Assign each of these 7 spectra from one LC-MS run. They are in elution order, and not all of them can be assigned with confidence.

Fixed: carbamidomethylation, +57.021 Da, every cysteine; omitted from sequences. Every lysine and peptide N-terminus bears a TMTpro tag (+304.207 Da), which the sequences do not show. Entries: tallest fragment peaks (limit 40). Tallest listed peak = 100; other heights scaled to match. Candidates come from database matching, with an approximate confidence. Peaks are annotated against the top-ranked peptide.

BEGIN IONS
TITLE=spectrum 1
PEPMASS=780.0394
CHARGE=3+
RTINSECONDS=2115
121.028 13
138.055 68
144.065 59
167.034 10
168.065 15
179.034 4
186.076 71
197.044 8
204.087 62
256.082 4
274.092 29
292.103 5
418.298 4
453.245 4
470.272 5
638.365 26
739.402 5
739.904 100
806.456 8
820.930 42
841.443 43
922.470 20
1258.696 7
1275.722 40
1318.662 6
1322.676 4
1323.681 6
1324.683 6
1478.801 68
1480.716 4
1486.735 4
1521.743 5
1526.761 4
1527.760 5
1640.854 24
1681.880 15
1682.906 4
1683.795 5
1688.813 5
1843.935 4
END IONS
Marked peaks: no ion series assigned
Proposed peptides: unidentified

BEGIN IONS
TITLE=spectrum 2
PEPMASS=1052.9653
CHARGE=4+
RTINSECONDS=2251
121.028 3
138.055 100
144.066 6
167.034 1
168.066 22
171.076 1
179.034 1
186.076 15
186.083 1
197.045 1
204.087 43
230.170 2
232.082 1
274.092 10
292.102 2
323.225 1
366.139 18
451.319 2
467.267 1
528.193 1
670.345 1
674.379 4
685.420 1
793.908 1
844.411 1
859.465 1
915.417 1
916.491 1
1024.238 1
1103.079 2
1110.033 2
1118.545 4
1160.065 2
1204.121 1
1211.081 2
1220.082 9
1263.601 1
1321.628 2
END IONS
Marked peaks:
| m/z | ion |
|---|---|
| 451.319 | y_1+ +K |
| 685.420 | y_3+ +SF |
| 915.417 | b_5+ |
| 138.055 | HexNAc fragment |
| 144.066 | HexNAc fragment |
| 168.066 | HexNAc-2H2O |
| 186.076 | HexNAc-H2O |
| 204.087 | HexNAc |
| 366.139 | HexHexNAc |
| 528.193 | Hex2HexNAc |
| 1118.545 | Y0++ |
| 1220.082 | Y1++ |
| 1321.628 | Y2++ |
Proposed peptides:
* GCTYEGNTYNSSFK with an N-glycan of about 1972 Da, composition not settled, taking the precursor as the M+1 isotope peak 0.90

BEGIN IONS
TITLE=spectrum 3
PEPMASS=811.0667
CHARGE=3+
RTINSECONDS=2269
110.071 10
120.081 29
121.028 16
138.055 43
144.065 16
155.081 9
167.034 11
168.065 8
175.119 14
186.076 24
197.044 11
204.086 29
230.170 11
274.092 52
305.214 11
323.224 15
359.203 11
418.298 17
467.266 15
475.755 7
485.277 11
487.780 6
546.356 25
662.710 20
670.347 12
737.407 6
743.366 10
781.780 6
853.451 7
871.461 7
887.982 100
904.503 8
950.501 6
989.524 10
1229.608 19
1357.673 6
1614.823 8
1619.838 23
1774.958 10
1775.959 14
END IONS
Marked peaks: no ion series assigned
Proposed peptides: no confident match

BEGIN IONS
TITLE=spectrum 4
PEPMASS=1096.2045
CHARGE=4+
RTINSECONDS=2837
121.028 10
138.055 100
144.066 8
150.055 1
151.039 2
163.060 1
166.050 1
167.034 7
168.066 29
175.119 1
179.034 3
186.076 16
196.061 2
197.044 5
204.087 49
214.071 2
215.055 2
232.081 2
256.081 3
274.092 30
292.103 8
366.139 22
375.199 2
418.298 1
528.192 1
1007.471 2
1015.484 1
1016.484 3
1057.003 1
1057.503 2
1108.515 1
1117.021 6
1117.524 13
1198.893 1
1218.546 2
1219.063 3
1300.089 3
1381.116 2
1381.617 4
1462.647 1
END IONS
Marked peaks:
| m/z | ion |
|---|---|
| 175.119 | y_1+ +R |
| 375.199 | y_3+ +EA |
| 418.298 | b_1+ +L |
| 138.055 | HexNAc fragment |
| 144.066 | HexNAc fragment |
| 168.066 | HexNAc-2H2O |
| 186.076 | HexNAc-H2O |
| 204.087 | HexNAc |
| 274.092 | NeuAc-H2O |
| 292.103 | NeuAc |
| 366.139 | HexHexNAc |
| 528.192 | Hex2HexNAc |
| 1015.484 | Y0++ |
| 1117.021 | Y1++ |
| 1218.546 | Y2++ |
| 1117.524 | Y1++ isotope |
Proposed peptides:
* LTSCATNASICGDEAR plus an N-glycan near 2352 Da; its composition is open 0.90

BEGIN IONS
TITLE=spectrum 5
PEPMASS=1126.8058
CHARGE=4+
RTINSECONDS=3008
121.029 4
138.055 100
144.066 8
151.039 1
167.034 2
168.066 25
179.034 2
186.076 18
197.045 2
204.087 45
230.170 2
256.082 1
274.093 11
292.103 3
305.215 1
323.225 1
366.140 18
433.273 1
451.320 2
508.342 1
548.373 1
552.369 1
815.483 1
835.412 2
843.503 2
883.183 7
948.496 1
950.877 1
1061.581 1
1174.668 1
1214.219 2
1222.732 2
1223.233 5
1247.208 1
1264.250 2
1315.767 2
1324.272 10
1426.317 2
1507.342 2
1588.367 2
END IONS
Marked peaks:
| m/z | ion |
|---|---|
| 451.320 | y_1+ +K |
| 552.369 | y_2+ +T |
| 433.273 | b_1+ +Q |
| 835.412 | b_5+ |
| 948.496 | b_6+ +I |
| 1061.581 | b_7+ +L |
| 1174.668 | b_8+ +L |
| 138.055 | HexNAc fragment |
| 144.066 | HexNAc fragment |
| 168.066 | HexNAc-2H2O |
| 186.076 | HexNAc-H2O |
| 204.087 | HexNAc |
| 274.093 | NeuAc-H2O |
| 292.103 | NeuAc |
| 366.140 | HexHexNAc |
| 815.483 | Y0+++ |
| 883.183 | Y1+++ |
| 950.877 | Y2+++ |
| 1222.732 | Y0++ |
| 1324.272 | Y1++ |
| 305.215 | intact tag |
| 1223.233 | Y0++ isotope |
Proposed peptides:
* QSAEDILLKTNATK carrying about 2060 Da of N-glycan of unsettled composition 0.90

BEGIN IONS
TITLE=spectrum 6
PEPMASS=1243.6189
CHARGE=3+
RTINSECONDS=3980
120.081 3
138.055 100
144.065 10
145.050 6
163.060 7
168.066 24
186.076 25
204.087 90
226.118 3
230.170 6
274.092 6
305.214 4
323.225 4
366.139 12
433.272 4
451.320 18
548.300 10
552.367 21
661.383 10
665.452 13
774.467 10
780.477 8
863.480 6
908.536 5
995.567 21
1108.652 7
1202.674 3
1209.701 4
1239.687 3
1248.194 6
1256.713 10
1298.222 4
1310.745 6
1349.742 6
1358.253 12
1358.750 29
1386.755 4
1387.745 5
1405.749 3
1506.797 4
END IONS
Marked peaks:
| m/z | ion |
|---|---|
| 451.320 | y_1+ +K |
| 552.367 | y_2+ +T |
| 665.452 | y_3+ +I |
| 780.477 | y_4+ +D |
| 908.536 | y_5+ +Q |
| 995.567 | y_6+ +S |
| 1108.652 | y_7+ +L |
| 1209.701 | y_8+ +T |
| 1310.745 | y_9+ +T |
| 433.272 | b_1+ +Q |
| 548.300 | b_2+ +D |
| 661.383 | b_3+ +I |
| 774.467 | b_4+ +L |
| 1202.674 | b_8+ |
| 1386.755 | b_10-H2O+ |
| 1387.745 | b_10-NH3+ |
| 138.055 | HexNAc fragment |
| 144.065 | HexNAc fragment |
| 168.066 | HexNAc-2H2O |
| 186.076 | HexNAc-H2O |
| 204.087 | HexNAc |
| 366.139 | HexHexNAc |
| 1256.713 | Y0++ |
| 1358.253 | Y1++ |
| 305.214 | intact tag |
| 1358.750 | Y1++ isotope |
Proposed peptides:
* QDILN(HexNAc2Hex5)NSLTTLSQDITK 0.90
Precursor error: +2.1 ppm

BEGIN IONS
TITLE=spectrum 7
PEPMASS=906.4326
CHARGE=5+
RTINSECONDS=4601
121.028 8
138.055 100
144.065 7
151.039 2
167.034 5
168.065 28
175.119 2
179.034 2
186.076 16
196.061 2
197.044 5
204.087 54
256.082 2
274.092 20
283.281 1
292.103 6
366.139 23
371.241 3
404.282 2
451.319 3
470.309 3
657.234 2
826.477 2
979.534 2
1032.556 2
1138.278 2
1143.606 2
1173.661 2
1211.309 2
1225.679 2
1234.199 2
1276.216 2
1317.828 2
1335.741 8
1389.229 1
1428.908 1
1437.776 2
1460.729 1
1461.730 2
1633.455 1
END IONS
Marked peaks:
| m/z | ion |
|---|---|
| 175.119 | y_1+ +R |
| 371.241 | y_3+ +PV |
| 470.309 | y_4+ +V |
| 826.477 | y_7+ +LQD |
| 1173.661 | y_10+ +FTV |
| 1032.556 | y_18++ |
| 404.282 | b_1+ +V |
| 138.055 | HexNAc fragment |
| 144.065 | HexNAc fragment |
| 168.065 | HexNAc-2H2O |
| 186.076 | HexNAc-H2O |
| 204.087 | HexNAc |
| 366.139 | HexHexNAc |
| 1234.199 | Y0++ |
| 1335.741 | Y1++ |
Proposed peptides:
* VSNQTLSLFFTVLQDVPVR carrying about 2061 Da of N-glycan of unsettled composition 0.90

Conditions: Material from Homo sapiens was analysed. Conditions of this sample: material: aortic valve leaflet; extract: guanidine HCl extract, glycopeptide enriched (HILIC-Z); multiplexed groups: control valve, noncalcified and calcified regions of diseased valve, pooled reference. Proteins were subjected to digestion with trypsin. Tandem mass spectra were obtained on Orbitrap Ascend by means of HCD fragmentation.